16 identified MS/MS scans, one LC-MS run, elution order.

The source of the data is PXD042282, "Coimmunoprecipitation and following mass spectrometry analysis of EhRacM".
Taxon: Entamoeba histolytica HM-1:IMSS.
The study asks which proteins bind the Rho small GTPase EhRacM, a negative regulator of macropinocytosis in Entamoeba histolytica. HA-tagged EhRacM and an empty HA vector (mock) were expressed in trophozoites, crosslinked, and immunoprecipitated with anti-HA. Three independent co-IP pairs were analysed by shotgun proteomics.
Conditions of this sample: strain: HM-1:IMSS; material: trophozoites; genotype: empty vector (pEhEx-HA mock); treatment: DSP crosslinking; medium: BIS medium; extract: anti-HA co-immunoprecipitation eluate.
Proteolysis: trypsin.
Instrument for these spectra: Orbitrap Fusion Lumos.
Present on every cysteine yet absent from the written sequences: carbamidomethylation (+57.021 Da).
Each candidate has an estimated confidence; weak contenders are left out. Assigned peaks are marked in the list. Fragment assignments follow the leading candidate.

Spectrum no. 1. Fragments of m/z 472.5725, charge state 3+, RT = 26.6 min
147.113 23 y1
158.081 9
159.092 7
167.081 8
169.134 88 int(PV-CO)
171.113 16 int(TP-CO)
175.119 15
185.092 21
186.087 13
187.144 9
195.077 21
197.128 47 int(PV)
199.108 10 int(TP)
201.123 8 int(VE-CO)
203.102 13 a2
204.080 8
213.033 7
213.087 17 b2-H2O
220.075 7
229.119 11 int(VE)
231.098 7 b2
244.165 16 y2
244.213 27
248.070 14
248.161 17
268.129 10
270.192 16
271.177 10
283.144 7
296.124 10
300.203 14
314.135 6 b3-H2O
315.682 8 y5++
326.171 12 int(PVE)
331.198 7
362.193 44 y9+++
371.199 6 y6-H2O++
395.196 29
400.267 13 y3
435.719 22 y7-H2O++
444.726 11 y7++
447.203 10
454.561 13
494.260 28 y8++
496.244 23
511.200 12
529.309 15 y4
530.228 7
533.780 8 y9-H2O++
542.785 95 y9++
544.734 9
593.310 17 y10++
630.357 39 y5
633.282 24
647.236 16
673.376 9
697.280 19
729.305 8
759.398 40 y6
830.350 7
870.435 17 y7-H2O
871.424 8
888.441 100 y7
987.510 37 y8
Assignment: ETTPVEETERPK
Est. probability: 99%
Intensity explained: 63%

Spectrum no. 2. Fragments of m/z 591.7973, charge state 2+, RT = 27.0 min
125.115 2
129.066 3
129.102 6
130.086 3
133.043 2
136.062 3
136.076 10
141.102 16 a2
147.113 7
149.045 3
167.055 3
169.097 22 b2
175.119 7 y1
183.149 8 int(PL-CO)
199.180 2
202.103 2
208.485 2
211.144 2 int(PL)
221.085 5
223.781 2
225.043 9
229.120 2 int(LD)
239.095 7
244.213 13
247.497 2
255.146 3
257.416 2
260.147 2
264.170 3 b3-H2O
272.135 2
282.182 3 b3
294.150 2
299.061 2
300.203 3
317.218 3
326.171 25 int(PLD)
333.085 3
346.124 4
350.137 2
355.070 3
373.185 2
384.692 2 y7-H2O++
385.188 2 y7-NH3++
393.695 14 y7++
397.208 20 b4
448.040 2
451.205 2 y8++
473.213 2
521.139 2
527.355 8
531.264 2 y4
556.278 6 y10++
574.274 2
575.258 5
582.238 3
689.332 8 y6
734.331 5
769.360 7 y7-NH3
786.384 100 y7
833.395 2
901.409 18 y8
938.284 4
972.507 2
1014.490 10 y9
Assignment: APLDPGTNNQR
Est. probability: 99%
Intensity explained: 65%

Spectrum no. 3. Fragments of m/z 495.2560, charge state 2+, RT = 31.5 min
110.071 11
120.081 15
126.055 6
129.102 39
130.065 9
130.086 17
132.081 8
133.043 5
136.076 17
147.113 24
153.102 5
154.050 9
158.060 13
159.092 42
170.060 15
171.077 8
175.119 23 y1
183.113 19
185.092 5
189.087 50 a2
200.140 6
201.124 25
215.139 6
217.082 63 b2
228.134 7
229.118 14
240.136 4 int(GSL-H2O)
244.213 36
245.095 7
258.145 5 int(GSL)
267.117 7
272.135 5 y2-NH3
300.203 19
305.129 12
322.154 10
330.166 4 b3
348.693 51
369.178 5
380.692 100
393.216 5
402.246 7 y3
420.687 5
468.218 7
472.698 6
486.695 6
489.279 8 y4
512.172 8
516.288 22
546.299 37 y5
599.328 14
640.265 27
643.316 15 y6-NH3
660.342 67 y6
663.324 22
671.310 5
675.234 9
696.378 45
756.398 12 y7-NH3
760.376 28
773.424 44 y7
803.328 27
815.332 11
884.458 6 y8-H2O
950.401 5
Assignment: SELNGSLNR
Est. probability: 99%
Intensity explained: 30%

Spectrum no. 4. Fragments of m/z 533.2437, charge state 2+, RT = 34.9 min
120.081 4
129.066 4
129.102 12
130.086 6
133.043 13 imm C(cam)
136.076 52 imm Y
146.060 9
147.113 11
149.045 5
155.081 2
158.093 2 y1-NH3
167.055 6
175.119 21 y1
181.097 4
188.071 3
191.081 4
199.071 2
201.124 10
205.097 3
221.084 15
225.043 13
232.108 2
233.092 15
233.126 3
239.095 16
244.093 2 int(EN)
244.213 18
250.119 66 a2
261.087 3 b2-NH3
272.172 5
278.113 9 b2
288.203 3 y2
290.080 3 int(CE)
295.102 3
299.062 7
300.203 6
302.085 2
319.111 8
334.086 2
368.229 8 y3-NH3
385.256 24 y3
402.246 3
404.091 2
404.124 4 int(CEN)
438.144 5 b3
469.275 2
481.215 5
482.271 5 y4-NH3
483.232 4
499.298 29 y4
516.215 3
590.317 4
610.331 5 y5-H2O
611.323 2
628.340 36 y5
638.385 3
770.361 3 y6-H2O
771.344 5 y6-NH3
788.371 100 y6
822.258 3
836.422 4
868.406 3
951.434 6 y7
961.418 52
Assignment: NYCENPIR
Est. probability: 99%
Intensity explained: 58%

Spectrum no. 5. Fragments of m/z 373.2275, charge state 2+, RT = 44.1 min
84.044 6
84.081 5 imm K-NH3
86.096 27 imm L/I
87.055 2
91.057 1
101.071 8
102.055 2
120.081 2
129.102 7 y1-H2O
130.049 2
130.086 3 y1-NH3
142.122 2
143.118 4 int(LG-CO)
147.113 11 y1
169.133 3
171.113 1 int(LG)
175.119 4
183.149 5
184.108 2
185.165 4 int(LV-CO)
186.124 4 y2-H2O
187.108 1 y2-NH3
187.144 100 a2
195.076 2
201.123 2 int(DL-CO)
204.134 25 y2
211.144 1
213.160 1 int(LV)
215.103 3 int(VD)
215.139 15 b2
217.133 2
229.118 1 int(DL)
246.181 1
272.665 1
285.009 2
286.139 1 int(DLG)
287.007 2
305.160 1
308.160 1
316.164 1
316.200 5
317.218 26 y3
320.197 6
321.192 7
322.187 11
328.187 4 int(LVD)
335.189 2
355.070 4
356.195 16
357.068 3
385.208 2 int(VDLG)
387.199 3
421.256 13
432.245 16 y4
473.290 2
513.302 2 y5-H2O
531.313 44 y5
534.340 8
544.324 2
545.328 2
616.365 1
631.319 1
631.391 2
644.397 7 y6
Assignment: TLVDLGK
Est. probability: 99%
Intensity explained: 69%

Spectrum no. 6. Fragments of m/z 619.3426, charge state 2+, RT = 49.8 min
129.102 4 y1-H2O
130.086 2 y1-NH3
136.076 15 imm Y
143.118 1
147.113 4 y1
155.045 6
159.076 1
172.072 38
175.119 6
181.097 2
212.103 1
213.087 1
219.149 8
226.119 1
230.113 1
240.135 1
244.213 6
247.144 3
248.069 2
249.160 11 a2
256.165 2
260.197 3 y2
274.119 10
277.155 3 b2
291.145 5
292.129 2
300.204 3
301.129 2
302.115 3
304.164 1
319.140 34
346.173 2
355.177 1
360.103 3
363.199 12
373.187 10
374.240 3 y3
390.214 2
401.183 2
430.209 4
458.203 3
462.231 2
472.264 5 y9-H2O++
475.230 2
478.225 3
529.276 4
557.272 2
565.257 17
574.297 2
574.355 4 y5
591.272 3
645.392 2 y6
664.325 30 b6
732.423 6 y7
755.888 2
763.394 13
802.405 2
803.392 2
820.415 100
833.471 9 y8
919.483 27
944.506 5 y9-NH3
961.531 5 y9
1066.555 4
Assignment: LYQTSASLNLK
Est. probability: 99%
Intensity explained: 23%
Probably co-isolated: GNFVGVVSDSTR, 2+, precursor 619.31. Ions: b2 172.072, y1 175.119, b3 319.140, y3 363.199, b5 475.230, y4 478.225, y5 565.257, b6 574.297, y7 763.394, y8 820.415, y9 919.483, y10 1066.555

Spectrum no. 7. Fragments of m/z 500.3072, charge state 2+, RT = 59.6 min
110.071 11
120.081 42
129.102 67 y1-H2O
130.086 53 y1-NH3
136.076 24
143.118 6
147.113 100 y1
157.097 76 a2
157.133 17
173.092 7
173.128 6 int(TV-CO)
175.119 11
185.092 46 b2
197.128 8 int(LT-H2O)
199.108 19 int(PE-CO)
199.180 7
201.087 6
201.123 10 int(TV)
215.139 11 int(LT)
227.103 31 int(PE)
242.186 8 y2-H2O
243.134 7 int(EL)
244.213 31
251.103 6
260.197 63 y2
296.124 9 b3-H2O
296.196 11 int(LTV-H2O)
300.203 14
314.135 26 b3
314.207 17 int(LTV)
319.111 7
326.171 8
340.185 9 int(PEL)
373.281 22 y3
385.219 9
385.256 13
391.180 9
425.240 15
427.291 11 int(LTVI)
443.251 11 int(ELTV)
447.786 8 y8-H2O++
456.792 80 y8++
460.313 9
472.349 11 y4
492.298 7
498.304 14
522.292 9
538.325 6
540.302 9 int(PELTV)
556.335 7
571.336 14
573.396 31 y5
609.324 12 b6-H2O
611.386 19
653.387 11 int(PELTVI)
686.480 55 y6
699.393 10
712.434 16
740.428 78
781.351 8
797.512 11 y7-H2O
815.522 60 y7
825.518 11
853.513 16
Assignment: SPELTVIIK
Est. probability: 99%
Intensity explained: 66%

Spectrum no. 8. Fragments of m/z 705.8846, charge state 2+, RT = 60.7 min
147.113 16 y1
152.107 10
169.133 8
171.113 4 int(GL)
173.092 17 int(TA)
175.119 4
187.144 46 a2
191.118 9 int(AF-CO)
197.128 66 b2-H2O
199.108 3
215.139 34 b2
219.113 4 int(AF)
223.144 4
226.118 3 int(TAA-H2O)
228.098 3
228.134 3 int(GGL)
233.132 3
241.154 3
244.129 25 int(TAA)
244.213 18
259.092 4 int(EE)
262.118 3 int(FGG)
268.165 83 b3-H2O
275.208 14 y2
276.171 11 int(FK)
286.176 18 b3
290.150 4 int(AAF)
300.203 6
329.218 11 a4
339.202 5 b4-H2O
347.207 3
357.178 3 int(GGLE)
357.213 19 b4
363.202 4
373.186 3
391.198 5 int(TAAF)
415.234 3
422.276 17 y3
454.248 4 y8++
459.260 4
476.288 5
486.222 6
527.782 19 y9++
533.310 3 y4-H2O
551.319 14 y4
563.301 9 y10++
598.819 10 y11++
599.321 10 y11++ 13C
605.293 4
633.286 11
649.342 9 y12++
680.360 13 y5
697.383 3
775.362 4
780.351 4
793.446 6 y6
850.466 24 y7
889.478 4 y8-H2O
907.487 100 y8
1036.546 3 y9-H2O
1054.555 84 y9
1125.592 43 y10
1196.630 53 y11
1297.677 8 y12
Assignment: LTAAFGGLEEFKK
Est. probability: 99%
Intensity explained: 88%

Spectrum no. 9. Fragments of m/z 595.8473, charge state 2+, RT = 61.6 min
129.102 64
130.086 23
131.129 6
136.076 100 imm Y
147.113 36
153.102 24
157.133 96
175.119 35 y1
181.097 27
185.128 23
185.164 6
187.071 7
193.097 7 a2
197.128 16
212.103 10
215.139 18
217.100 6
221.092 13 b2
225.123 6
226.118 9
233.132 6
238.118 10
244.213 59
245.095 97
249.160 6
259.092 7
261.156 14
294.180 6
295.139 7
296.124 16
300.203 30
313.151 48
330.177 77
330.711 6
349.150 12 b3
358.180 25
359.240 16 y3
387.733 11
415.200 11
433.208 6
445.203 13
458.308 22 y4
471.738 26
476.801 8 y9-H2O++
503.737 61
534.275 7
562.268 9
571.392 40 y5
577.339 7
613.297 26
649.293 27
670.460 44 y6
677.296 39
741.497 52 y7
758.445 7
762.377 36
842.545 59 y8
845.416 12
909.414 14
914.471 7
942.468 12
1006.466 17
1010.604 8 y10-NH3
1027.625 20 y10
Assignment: YGQTAVLVALR
Est. probability: 99%
Intensity explained: 28%

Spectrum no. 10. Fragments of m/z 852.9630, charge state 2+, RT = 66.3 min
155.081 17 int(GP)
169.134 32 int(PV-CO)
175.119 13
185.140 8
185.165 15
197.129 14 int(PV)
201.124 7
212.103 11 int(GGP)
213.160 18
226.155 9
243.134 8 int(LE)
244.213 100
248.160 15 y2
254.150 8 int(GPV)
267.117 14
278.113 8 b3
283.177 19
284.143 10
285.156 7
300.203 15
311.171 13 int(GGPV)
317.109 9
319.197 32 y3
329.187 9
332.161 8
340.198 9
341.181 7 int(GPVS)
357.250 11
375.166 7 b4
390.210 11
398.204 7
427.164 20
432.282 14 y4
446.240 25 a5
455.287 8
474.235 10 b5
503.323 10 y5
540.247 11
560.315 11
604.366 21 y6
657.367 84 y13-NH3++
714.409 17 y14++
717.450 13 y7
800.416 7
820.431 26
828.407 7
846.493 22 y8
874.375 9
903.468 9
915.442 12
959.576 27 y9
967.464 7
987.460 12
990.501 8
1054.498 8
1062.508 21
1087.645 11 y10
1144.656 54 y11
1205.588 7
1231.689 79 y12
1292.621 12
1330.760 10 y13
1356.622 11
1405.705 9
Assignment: YGGPVSGQLEITAIATK
Est. probability: 99%
Intensity explained: 53%

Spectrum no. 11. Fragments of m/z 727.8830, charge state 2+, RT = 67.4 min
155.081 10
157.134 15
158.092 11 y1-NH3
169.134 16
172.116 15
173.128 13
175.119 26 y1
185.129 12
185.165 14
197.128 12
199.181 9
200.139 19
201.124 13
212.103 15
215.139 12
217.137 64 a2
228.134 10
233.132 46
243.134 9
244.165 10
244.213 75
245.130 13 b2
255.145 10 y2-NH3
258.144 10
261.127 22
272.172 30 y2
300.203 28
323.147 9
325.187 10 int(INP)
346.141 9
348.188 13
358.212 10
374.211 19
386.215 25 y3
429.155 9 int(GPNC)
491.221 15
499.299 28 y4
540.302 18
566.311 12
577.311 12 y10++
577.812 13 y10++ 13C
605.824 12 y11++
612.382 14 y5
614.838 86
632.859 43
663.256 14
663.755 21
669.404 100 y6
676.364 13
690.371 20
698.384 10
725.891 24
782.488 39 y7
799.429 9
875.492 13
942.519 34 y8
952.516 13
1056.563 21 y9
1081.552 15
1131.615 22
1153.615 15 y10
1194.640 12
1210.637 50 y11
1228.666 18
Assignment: MIGPNCLGIINPR
Est. probability: 99%
Intensity explained: 40%

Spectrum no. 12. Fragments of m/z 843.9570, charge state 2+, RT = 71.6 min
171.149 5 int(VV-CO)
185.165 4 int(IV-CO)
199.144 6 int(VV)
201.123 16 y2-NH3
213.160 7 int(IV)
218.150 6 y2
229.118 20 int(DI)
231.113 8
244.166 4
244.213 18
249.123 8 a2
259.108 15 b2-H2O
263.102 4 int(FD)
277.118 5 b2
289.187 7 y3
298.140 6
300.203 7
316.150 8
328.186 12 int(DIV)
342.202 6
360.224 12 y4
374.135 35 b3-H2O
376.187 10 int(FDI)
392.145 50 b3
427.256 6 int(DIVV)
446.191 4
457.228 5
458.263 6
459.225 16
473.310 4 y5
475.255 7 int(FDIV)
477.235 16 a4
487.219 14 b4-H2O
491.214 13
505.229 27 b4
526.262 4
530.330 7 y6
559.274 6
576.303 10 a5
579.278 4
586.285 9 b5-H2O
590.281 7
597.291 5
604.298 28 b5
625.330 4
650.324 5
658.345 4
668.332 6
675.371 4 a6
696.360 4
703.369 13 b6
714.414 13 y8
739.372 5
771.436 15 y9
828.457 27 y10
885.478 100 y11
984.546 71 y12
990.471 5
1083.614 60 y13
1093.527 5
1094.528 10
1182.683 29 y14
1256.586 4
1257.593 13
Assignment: EFDIVVVGGGPSGLAAAK
Est. probability: 99%
Intensity explained: 78%

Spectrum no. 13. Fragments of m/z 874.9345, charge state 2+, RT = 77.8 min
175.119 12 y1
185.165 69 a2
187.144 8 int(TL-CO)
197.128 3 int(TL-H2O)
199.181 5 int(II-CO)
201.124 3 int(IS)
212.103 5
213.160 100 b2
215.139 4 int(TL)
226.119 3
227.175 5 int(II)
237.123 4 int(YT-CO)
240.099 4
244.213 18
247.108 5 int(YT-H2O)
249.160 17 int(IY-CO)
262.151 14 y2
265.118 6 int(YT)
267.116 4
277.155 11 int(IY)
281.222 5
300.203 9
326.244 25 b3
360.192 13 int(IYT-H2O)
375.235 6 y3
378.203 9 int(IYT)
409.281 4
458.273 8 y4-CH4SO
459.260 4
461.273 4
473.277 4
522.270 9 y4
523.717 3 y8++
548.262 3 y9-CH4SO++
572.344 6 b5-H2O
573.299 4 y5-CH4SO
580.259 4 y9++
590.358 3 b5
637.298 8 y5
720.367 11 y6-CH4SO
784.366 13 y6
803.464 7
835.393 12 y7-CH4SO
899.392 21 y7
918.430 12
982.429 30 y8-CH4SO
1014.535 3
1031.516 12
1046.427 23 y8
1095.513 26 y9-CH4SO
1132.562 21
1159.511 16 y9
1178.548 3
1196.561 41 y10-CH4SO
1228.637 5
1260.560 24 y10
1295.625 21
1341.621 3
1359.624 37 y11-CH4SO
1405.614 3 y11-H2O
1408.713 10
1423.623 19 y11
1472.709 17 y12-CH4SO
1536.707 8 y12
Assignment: VIIYTLM[Oxidation]DFDM[Oxidation]ISR
Est. probability: 99%
Intensity explained: 81%

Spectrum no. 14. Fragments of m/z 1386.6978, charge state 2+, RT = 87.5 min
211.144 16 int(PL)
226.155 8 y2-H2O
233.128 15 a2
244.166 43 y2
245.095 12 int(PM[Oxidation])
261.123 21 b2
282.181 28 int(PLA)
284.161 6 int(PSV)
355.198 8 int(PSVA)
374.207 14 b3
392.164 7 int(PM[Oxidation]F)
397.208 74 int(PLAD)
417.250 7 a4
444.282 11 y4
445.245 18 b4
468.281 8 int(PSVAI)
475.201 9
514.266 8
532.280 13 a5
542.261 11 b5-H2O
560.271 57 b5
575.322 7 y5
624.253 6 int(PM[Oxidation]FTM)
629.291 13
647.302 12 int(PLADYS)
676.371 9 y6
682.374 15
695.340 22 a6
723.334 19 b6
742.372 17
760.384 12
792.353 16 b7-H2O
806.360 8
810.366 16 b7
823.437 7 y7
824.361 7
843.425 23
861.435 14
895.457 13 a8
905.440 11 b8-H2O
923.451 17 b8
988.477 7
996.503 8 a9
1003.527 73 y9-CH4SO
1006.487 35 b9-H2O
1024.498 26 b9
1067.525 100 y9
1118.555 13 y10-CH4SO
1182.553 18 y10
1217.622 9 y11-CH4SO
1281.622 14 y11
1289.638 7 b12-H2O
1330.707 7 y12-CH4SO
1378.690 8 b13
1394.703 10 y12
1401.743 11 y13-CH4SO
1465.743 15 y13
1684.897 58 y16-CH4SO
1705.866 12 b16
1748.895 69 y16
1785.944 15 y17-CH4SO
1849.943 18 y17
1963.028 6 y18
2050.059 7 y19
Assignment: YPLADYSLTPSVAIVDPM[Oxidation]FTMSLPK
Est. probability: 99%
Intensity explained: 89%

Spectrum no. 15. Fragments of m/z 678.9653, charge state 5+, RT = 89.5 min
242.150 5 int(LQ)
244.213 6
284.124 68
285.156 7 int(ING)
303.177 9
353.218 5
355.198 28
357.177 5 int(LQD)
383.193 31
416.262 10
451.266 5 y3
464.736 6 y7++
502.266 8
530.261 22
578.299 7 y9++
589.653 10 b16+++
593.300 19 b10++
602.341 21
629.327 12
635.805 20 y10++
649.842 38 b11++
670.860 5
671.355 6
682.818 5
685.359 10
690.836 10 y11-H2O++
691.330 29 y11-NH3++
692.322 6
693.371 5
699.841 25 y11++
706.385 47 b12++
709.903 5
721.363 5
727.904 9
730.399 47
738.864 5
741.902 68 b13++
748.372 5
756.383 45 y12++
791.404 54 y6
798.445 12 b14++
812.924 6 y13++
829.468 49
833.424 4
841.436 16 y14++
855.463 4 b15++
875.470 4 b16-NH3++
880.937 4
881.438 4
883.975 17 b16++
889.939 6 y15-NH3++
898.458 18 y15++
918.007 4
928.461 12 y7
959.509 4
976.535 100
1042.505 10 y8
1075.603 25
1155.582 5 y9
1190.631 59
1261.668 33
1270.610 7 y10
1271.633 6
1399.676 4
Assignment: M[Oxidation]DKGELRPELILAINGLLQDLNHPNEYIR
Est. probability: 99%
Intensity explained: 45%

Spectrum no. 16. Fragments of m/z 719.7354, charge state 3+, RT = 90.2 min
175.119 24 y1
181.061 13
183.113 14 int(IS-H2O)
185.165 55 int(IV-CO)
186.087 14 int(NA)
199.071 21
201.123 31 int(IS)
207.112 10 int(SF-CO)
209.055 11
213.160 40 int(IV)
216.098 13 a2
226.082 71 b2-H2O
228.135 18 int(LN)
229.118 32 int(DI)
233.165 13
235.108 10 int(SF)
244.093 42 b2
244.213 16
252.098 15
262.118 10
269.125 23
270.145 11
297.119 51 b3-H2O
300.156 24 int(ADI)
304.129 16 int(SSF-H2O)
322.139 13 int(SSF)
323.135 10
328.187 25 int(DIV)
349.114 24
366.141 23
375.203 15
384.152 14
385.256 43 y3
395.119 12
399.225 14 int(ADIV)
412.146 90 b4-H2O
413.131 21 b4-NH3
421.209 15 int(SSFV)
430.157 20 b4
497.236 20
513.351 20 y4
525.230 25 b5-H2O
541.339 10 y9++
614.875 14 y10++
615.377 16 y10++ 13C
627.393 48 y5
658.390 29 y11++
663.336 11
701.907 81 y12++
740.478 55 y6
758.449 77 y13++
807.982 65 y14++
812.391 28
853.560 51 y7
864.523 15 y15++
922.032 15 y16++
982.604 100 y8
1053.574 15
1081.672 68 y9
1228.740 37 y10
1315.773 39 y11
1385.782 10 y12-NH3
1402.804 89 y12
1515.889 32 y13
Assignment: ENADIVISSFVELLNKPLR
Est. probability: 99%
Intensity explained: 84%